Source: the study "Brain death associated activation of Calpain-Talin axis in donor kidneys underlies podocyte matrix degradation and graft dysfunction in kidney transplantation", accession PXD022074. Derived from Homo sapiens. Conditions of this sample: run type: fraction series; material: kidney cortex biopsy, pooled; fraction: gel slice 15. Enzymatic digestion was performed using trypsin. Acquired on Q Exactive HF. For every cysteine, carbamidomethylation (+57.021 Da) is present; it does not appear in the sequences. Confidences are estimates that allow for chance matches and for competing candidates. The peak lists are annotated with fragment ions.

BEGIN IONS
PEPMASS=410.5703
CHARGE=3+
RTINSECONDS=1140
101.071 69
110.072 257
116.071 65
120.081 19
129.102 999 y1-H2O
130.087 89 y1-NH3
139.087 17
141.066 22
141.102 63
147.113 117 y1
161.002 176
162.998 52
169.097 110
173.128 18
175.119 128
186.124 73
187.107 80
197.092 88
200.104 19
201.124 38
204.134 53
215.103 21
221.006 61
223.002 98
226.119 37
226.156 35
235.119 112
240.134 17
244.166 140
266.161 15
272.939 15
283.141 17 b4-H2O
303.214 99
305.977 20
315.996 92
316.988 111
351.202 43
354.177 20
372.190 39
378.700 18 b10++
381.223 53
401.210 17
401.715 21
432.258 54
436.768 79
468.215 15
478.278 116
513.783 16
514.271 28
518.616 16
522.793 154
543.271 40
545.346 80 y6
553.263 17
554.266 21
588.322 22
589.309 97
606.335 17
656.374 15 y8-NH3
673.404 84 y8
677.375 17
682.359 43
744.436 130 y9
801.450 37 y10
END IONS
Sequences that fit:
1) AASAKGAAGAAGAKK	90%
Chemical formula: C51H92N18O17; Precursor mass error: +0.2 ppm; Matched intensity: 33%; Bond coverage: 6 of 14; From protein: Paired mesoderm homeobox protein 2A (PHOX2A, O14813); Location: 151-165; Neutral mass: 1228.689 Da